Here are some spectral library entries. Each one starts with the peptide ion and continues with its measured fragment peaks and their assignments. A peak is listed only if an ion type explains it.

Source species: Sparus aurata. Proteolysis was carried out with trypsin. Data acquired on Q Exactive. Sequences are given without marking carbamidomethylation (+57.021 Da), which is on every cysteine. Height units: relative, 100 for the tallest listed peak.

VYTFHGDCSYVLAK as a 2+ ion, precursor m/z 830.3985
129.1017,36.9 (y1-18)|130.0858,20.8 (y1-17)|136.0750,100.0 (imm Y)|147.1120,42.3 (y1)|201.1222,16.7 (y2-17)|
218.1487,35.9 (y2)|235.1426,18.1 (a2)|263.1373,16.9 (b2)|331.2319,21.3 (y3)|364.1853,15.8 (b3)|
575.2672,19.1 (y10^2)|575.7698,22.1 (y10^2 iso1)|1012.4716,27.8 (y9)|1149.5300,12.9 (y10)|1230.4818,16.5 (b10)|
1329.5485,22.9 (b11)
Chance of being right: 0.99